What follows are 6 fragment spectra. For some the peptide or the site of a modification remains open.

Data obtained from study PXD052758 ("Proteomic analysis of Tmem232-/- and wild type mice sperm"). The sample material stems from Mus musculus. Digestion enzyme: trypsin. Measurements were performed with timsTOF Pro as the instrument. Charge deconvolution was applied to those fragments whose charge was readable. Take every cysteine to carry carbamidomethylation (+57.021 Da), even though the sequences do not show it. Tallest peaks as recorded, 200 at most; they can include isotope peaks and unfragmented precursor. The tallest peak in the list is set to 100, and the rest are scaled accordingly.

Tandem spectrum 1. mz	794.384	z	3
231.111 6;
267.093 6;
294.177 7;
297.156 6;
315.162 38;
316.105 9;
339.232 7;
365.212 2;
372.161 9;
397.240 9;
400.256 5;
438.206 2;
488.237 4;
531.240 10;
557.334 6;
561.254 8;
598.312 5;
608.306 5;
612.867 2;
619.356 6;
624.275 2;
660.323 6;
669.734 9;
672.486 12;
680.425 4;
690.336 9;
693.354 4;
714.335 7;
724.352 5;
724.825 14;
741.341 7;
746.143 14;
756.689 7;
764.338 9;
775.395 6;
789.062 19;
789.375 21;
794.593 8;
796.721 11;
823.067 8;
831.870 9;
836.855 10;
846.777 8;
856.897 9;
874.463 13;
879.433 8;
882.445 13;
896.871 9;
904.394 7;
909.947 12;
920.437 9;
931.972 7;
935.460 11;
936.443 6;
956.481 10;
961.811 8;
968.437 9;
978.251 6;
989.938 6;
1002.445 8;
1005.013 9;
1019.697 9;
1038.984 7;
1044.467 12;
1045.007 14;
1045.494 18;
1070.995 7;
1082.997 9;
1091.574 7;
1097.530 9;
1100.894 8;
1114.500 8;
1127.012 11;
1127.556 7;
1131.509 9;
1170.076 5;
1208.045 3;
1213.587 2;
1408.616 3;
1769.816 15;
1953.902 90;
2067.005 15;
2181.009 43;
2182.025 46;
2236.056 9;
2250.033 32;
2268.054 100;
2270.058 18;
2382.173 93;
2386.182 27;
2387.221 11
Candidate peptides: not identified

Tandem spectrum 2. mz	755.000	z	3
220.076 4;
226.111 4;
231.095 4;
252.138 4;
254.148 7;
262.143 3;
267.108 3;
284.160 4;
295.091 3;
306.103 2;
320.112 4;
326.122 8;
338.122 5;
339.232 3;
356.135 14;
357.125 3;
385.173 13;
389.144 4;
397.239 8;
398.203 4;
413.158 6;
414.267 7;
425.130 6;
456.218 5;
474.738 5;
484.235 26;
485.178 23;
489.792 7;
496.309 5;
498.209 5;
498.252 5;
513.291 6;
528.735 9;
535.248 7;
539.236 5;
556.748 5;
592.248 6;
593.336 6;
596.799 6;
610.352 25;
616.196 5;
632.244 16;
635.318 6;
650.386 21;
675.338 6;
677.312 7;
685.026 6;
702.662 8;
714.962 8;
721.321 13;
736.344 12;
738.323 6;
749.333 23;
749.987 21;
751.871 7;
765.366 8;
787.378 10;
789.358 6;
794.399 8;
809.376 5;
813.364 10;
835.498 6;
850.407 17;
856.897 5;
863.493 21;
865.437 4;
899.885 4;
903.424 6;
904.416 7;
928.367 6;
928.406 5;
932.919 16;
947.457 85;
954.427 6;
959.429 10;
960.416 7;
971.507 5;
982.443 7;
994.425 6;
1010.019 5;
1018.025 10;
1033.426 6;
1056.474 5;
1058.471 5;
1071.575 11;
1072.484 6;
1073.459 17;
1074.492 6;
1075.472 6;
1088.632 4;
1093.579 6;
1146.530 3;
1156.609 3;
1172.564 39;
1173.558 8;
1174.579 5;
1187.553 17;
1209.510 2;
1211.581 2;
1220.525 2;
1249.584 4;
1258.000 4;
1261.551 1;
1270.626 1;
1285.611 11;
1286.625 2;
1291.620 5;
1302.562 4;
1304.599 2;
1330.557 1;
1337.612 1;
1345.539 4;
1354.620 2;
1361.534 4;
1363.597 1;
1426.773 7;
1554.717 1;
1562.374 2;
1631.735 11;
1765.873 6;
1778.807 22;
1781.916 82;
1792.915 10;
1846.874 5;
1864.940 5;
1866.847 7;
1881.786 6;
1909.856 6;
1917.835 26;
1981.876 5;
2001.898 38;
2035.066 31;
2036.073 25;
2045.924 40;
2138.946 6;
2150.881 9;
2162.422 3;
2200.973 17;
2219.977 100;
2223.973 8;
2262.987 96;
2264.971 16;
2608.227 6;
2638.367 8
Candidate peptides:
1) SMHEFSAK[Carbamyl]DIDGHMVCLDK, probability 35%
2) other, probability 65%
Interpreted peaks: 2262.987 precursor, 749.333 precursor-NH3 3+, 485.178 b4, 1778.807 y15, 1187.553 y10, 632.244 b5, 356.135 b3, 1631.735 y14, 959.429 y8, 528.735 y9-H2O 2+, 765.366 y6, 535.248 y4, 954.427 y16 2+, 338.122 b3-H2O, 1302.562 y11

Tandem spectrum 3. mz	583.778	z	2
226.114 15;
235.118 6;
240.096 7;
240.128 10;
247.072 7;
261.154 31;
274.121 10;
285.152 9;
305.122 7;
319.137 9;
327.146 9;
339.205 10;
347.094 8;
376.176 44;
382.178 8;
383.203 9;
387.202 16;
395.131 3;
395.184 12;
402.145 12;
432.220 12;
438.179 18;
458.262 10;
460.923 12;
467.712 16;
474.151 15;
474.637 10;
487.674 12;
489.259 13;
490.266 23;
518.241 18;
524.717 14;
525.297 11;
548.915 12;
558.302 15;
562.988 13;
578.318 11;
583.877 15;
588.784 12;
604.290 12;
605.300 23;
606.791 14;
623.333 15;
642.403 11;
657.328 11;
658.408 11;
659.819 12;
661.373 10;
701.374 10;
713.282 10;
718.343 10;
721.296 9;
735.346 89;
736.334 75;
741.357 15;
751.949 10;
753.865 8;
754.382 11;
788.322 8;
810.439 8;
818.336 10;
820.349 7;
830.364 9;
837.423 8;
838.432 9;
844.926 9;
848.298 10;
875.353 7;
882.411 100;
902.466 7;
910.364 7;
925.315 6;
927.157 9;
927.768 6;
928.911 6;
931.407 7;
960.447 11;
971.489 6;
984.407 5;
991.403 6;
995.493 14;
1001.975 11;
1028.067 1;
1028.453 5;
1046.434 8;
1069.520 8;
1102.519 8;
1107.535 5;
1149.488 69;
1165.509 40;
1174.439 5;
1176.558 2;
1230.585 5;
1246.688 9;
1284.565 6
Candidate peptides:
1) GNLFMDIN[Deamidated]NK, probability 90%
2) GNLFMDINN[Deamidated]K, probability 5%
Same sequence; the site is what is uncertain.
Theoretical neutral mass: 1165.5438 Da
Cleavages seen: 7 of 9
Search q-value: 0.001
Interpreted peaks under the best match: 882.411 y7, 735.346 y6, 376.176 y3, 261.154 y2, 995.493 y8, 489.259 y4, 604.290 y5, 432.220 b4, 285.152 b3

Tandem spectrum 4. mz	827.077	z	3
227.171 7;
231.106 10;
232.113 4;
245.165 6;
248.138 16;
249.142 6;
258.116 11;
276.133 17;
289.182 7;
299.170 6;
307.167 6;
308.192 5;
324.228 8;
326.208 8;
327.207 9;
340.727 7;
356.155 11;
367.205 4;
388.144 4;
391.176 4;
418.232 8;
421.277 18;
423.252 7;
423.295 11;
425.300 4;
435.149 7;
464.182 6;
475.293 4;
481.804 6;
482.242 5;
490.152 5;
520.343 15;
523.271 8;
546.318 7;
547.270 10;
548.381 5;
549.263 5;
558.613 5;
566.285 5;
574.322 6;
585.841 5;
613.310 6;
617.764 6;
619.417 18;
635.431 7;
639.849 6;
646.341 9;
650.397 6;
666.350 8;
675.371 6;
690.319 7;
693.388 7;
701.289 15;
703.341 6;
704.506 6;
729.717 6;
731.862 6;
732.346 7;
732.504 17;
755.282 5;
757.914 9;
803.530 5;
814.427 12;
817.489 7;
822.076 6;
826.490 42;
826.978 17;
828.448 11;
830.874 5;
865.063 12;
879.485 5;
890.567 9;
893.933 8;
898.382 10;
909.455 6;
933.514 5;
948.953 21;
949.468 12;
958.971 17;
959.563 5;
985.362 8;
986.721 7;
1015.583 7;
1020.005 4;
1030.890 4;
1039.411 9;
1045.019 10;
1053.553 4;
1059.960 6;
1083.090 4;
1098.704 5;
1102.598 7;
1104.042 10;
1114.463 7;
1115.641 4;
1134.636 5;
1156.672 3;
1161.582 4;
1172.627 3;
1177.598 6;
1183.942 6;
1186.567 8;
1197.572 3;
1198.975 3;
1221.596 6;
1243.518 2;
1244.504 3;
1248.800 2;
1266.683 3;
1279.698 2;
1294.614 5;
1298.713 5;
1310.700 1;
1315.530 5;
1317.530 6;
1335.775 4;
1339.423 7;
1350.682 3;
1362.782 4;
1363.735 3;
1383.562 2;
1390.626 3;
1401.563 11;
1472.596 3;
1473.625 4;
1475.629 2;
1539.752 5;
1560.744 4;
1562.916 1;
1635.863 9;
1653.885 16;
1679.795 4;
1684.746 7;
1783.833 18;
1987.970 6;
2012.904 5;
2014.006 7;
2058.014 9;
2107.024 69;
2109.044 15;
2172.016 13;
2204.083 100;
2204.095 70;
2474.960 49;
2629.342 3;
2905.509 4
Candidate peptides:
1) QFPPILVVLASAESEDDVEEAAK, carrying a sodium ion in place of a proton (+21.982 Da) at an undetermined site, probability 85%
2) other, probability 15%
Interpreted peaks: 2204.095 y21, 2107.024 y20, 948.953 y18 2+, 619.417 internal-PPILVV, 1783.833 y17, 276.133 b2, 248.138 a2, 701.289 y13 2+, 356.155 b3-NH3, 1401.563 y13, 423.295 internal-PILV, 898.382 y8, 1045.019 y20-H2O 2+, 547.270 y5, 646.341 y6, 324.228 internal-PIL, 418.232 y4, 1114.463 y10, 1684.746 y16, 289.182 y3, 249.142 a2 iso1, 1472.596 y14, 1243.518 y11, 1383.562 y13-H2O

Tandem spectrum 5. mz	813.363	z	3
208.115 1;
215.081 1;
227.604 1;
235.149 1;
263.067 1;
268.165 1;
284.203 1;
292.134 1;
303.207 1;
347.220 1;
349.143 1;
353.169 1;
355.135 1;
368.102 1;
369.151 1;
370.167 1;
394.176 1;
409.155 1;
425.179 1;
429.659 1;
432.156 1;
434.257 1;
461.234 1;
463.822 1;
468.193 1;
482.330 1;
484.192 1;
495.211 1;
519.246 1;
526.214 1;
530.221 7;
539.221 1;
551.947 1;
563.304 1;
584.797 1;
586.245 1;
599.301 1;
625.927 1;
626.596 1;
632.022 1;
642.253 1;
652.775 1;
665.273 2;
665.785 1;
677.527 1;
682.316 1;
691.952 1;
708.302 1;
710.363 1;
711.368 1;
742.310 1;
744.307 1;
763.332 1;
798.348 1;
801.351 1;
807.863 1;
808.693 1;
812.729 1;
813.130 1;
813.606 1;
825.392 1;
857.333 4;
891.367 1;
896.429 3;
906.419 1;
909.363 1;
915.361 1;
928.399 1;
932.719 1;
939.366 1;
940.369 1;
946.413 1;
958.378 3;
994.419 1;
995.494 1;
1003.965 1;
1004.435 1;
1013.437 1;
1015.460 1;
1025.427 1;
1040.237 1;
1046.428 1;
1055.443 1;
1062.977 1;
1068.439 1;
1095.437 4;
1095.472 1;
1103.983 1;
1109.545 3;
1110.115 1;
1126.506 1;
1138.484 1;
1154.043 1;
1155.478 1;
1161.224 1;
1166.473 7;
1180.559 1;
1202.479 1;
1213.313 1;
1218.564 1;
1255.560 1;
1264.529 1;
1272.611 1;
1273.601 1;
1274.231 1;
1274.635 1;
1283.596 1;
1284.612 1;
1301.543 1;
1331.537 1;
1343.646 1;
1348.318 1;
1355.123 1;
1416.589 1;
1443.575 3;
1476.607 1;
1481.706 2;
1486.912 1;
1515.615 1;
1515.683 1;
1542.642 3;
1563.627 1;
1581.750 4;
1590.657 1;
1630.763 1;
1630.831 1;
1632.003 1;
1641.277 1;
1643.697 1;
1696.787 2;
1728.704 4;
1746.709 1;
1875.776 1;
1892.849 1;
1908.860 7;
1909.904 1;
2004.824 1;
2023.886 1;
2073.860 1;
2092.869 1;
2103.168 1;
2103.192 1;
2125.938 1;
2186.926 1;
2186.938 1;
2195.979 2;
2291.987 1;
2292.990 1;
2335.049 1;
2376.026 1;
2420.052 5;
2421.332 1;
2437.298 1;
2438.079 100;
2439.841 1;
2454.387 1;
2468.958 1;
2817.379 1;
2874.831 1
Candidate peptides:
1) M[Oxidation]IAT[Dehydrated]DPDDTHAYNVADFESLSK, probability 50%
2) M[Oxidation]IATD[Dehydrated]PDDTHAYNVADFESLSK, probability 30%
3) other, probability 20%
Same sequence; the site is what is uncertain.
Interpreted peaks under the best match: 2438.079 precursor, 1908.860 y17, 530.221 b5, 1166.473 b11, 1095.437 b10, 857.333 b8, 1728.704 b16, 1581.750 y14, 896.429 y8, 1443.575 b13, 1542.642 b14, 958.378 b9, 1109.545 y10, 665.273 b12 2+, 1696.787 y15, 825.392 y7, 1343.646 y12, 2004.824 b18, 2023.886 y18, 1875.776 b17, 2073.860 b19-H2O, 1272.611 y11, 995.494 y9, 742.310 b7, 710.363 y6, 434.257 y4, 940.369 b9-H2O, 563.304 y5, 1138.484 a11, 2291.987 b21, 906.419 y16 2+, 1046.428 b19 2+, 946.413 y17-NH3 2+, 2186.926 b20-H2O, 798.348 b15-H2O 2+, 425.179 internal-DTHA, 539.221 b10-H2O 2+, 2292.990 b21 iso1, 268.165 b3-CH4SO, 1255.560 y11-NH3

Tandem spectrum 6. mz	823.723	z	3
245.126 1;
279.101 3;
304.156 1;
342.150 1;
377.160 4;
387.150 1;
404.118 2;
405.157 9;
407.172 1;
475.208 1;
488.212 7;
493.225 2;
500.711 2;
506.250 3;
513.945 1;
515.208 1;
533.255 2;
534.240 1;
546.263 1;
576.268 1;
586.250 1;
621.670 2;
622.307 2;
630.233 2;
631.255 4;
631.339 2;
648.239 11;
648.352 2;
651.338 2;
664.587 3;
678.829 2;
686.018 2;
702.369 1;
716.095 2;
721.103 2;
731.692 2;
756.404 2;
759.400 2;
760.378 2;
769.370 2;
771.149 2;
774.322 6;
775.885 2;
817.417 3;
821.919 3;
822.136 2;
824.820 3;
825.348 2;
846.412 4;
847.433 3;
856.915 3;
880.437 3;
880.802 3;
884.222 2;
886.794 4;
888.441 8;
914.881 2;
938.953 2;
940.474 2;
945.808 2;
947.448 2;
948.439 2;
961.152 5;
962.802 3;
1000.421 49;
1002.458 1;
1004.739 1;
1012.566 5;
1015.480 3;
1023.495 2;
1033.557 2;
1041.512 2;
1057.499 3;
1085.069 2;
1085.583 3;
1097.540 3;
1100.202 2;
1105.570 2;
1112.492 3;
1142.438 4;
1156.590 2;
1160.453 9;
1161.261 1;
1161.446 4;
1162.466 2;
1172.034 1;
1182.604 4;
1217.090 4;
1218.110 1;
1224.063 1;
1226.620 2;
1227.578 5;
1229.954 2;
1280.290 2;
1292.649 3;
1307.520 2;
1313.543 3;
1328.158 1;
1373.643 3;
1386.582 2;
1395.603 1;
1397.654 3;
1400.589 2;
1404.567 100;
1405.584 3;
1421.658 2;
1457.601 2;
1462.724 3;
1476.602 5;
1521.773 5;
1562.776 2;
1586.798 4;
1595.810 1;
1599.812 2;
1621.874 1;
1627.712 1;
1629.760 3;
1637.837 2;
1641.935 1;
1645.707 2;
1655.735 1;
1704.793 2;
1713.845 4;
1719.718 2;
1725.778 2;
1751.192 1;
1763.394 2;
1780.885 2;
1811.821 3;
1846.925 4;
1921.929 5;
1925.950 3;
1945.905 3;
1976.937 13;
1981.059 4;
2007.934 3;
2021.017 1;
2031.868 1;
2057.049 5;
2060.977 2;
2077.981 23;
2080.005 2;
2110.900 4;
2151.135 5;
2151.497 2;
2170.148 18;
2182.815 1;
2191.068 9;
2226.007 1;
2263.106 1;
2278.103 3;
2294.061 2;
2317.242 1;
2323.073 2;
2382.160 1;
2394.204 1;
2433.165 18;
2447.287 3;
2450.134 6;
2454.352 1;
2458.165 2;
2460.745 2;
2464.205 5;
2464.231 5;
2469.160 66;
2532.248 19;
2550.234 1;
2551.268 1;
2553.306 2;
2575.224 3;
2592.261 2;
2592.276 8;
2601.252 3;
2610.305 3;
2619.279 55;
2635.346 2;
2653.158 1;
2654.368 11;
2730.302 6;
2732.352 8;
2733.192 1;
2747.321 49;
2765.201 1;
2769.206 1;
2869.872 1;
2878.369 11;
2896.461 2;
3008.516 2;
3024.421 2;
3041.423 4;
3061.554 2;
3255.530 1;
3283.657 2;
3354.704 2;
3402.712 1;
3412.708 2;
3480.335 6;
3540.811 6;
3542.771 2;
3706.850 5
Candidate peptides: not identified